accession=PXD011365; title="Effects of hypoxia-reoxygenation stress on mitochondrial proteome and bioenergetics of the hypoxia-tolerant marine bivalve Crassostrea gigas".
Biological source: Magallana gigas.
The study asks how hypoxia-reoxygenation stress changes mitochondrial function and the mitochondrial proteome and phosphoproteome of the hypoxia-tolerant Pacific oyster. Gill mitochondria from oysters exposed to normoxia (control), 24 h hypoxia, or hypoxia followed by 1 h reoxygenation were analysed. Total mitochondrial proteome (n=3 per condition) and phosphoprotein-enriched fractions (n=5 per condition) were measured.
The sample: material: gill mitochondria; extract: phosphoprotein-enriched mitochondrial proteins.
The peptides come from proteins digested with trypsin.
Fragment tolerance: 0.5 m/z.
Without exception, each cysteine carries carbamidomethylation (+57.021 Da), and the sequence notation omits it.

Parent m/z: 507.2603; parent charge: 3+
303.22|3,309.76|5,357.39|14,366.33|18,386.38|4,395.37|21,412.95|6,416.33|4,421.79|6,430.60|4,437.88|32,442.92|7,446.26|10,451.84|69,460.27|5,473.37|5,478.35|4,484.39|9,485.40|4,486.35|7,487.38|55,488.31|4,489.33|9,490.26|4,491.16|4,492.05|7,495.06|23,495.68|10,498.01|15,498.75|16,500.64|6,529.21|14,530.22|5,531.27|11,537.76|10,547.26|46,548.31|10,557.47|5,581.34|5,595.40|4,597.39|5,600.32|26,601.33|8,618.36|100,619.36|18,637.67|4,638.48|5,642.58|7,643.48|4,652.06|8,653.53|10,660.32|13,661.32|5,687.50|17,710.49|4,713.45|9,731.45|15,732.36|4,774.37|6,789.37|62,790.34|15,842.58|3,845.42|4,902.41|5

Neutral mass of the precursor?
By the relation M = (m/z − 1.00728) × 3, M is 1518.759 Da.

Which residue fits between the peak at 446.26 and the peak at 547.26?
Gap 101.00: threonine (T), residue mass 101.05.

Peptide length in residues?
The peptide is 14 residues long.

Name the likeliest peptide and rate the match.
KMEAAEEIATDLAK (0.99)

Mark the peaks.
357.39: y(7)-H2O++, 366.33: y(7)++, 395.37: b(7)++, 446.26: y(4), 451.84: b(8)++, 460.27: b(4), 487.38: b(9)++, 495.68: y(9)++, 531.27: b(5), 537.76: b(10)++, 547.26: y(5), 548.31: y(5) iso1, 595.40: b(11)++, 600.32: y(6)-H2O, 618.36: y(6), 619.36: y(6) iso1, 660.32: b(6), 661.32: b(6) iso1, 687.50: b(13)++ or y(13)-H2O++, 713.45: y(7)-H2O, 731.45: y(7), 732.36: y(7) iso1, 789.37: b(7), 790.34: b(7) iso1, 902.41: b(8)